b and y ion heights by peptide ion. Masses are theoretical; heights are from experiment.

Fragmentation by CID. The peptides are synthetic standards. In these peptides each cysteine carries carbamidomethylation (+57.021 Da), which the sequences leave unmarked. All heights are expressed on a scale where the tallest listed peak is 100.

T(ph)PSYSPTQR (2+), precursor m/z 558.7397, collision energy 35
[501.278,100] "y_4"
[588.310,75] "y_5"
[838.405,48] "y_7"
[279.074,40] "b_2"
[751.373,26] "y_6"
[529.169,23] "b_4"
[468.233,12] "y_8(2+)"
[419.706,9] "y_7(2+)"
[616.201,8] "b_5"
[175.119,5] "y_1"
[251.143,5] "y_4(2+)"
[366.106,5] "b_3"
[942.360,3] "b_8"
[303.178,2] "y_2"
[404.225,2] "y_3"
[713.254,2] "b_6"
[814.302,2] "b_7"
[935.458,2] "y_8"

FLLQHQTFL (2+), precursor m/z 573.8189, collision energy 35
[500.285,100] "y_8(2+)"
[508.277,62] "y_4"
[387.201,40] "y_6(2+)"
[443.743,36] "y_7(2+)"
[279.170,16] "y_2"
[868.468,11] "b_7"
[886.478,11] "y_7"
[261.160,9] "b_2"
[434.737,9] "b_7(2+)"
[374.244,2] "b_3"
[380.218,2] "y_3"
[502.302,2] "b_4"
[645.336,2] "y_5"
[773.394,2] "y_6"

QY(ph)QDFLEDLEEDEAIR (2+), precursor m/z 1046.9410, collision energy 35
[1089.506,100] "y_9"
[1331.633,94] "y_11"
[974.479,86] "y_8"
[1218.548,78] "y_10"
[861.395,71] "y_7"
[1004.376,61] "b_7"
[732.352,49] "y_6"
[982.912,45] "y_15(2+)"
[603.310,32] "y_5"
[1478.701,29] "y_12"
[1232.487,22] "b_9"
[875.333,21] "b_6"
[488.283,19] "y_4"
[1119.403,19] "b_8"
[1593.728,18] "y_13"
[1361.530,15] "b_10"
[372.096,12] "b_2"
[615.181,11] "b_4"
[762.249,11] "b_5"
[1918.763,11] "b_15"
[1721.786,9] "y_14"
[500.154,8] "b_3"
[359.240,6] "y_3"
[545.257,6] "y_9(2+)"
[797.368,6] "y_13(2+)"
[1605.599,6] "b_12"
[666.320,4] "y_11(2+)"
[609.778,3] "y_10(2+)"
[739.854,3] "y_12(2+)"
[1734.642,3] "b_13"
[1805.679,3] "b_14"
[1490.572,2] "b_11"
[1964.816,2] "y_15"

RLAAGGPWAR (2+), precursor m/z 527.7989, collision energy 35
[898.489,100] "y_9"
[880.479,96] "b_9"
[785.405,82] "y_8"
[809.442,78] "b_8"
[175.119,41] "y_1"
[714.368,36] "y_7"
[469.288,33] "b_5"
[643.331,30] "y_6"
[405.224,23] "b_8(2+)"
[341.230,19] "b_3"
[412.267,19] "b_4"
[623.362,14] "b_7"
[586.310,13] "y_5"
[440.743,10] "b_9(2+)"
[312.185,9] "b_7(2+)"
[270.192,8] "b_2"
[432.235,8] "y_3"
[246.156,7] "y_2"
[322.169,6] "y_6(2+)"
[449.748,4] "y_9(2+)"
[235.148,3] "b_5(2+)"
[293.658,3] "y_5(2+)"
[357.688,3] "y_7(2+)"
[393.206,3] "y_8(2+)"
[263.658,1] "b_6(2+)"

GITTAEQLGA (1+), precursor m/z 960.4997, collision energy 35
[814.430,100] "b_8"
[871.452,31] "b_9"
[701.346,17] "b_7"
[790.394,7] "y_8"
[689.346,4] "y_7"
[573.288,3] "b_6"
[388.219,2] "y_4"
[444.245,2] "b_5"
[517.262,2] "y_5"
[588.299,2] "y_6"

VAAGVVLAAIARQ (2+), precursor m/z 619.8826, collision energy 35
[1092.689,100] "b_12"
[546.848,80] "b_12(2+)"
[936.588,27] "b_11"
[303.178,23] "y_2"
[558.336,22] "y_5"
[841.525,20] "y_8"
[610.392,19] "b_7"
[752.466,19] "b_9"
[374.215,18] "y_3"
[487.299,18] "y_4"
[865.551,18] "b_10"
[534.830,16] "y_11(2+)"
[629.373,16] "y_6"
[681.429,15] "b_8"
[742.457,15] "y_7"
[497.308,14] "b_6"
[398.240,10] "b_5"
[1068.652,5] "y_11"
[299.171,3] "b_4"
[570.348,2] "y_12(2+)"
[997.615,2] "y_10"
[421.266,1] "y_8(2+)"
[940.594,1] "y_9"

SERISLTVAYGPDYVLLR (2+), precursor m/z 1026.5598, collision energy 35
[663.419,100] "y_5"
[1389.701,99] "b_13"
[918.523,58] "y_16(2+)"
[1166.620,24] "y_10"
[932.520,19] "y_8"
[1095.583,15] "y_9"
[1366.737,15] "y_12"
[1120.600,13] "b_10"
[957.536,12] "b_9"
[1265.689,12] "y_11"
[1878.001,12] "b_17"
[840.472,9] "y_15(2+)"
[886.499,9] "b_8"
[1566.853,9] "y_14"
[1679.937,9] "y_15"
[1177.621,7] "b_11"
[875.499,6] "y_7"
[983.044,5] "y_17(2+)"
[1479.821,5] "y_13"
[1651.833,5] "b_15"
[373.183,4] "b_3"
[686.383,4] "b_6"
[1764.917,4] "b_16"
[787.431,3] "b_7"
[486.267,2] "b_4"
[500.355,2] "y_4"
[573.299,2] "b_5"
[776.886,2] "b_14(2+)"
[778.446,2] "y_6"
[939.504,2] "b_17(2+)"
[1274.674,2] "b_12"
[1552.764,2] "b_14"
[401.287,1] "y_3"
[695.354,1] "b_13(2+)"
[826.420,1] "b_15(2+)"

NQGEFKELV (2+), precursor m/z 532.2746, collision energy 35
[473.735,100] "b_8(2+)"
[821.440,85] "y_7"
[946.463,35] "b_8"
[243.109,32] "b_2"
[833.379,30] "b_7"
[635.376,24] "y_5"
[475.253,18] "y_8(2+)"
[429.173,17] "b_4"
[704.336,12] "b_6"
[488.308,10] "y_4"
[576.241,8] "b_5"
[231.170,7] "y_2"
[417.193,7] "b_7(2+)"
[764.419,6] "y_6"
[300.130,5] "b_3"
[360.213,2] "y_3"
[411.224,1] "y_7(2+)"

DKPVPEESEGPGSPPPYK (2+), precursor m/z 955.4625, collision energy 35
[1470.675,100] "y_14"
[735.841,74] "y_14(2+)"
[897.949,61] "y_17(2+)"
[601.334,53] "y_5"
[833.902,46] "y_16(2+)"
[1309.591,34] "b_13"
[899.462,24] "y_9"
[1115.537,15] "y_11"
[504.282,11] "y_4"
[842.441,11] "y_8"
[1666.796,11] "y_16"
[440.250,9] "b_4"
[1011.463,9] "b_9"
[1244.579,9] "y_12"
[407.229,6] "y_3"
[795.388,6] "b_7"
[583.272,5] "b_11(2+)"
[688.366,5] "y_6"
[1028.505,4] "y_10"
[1068.484,4] "b_10"
[666.346,3] "b_6"
[882.420,3] "b_8"
[1222.559,3] "b_12"
[1373.622,3] "y_13"
[1569.743,3] "y_15"
[1406.643,2] "b_14"
[745.388,1] "y_7"
[785.375,1] "y_15(2+)"

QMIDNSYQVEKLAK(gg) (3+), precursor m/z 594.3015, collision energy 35
[704.857,100] "y_11(2+)"
[261.156,60] "y_1"
[761.399,55] "y_12(2+)"
[702.414,37] "y_5"
[801.483,36] "y_6"
[573.372,23] "y_4"
[647.344,23] "y_10(2+)"
[332.193,19] "y_2"
[546.806,19] "y_8(2+)"
[929.541,19] "y_7"
[401.245,18] "y_6(2+)"
[465.274,17] "y_7(2+)"
[445.277,13] "y_3"
[689.292,11] "b_6"
[826.919,8] "y_13(2+)"
[725.356,7] "b_12(2+)"
[351.711,6] "y_5(2+)"
[668.814,6] "b_11(2+)"
[260.106,5] "b_2"
[852.356,5] "b_7"
[980.414,5] "b_8"
[373.190,4] "b_3"
[287.190,3] "y_4(2+)"
[602.260,2] "b_5"
[1079.483,2] "b_9"
[488.217,1] "b_4"
[1208.525,1] "b_10"

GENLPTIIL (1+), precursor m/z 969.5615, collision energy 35
[725.383,100] "b_7"
[838.467,83] "b_8"
[556.370,32] "y_5"
[612.299,4] "b_6"
[414.198,3] "b_4"
[783.497,3] "y_7"
[669.455,2] "y_6"

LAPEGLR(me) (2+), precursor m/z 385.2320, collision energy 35
[293.171,100] "y_5(2+)"
[585.336,18] "y_5"
[185.128,7] "b_2"
[328.690,1] "y_6(2+)"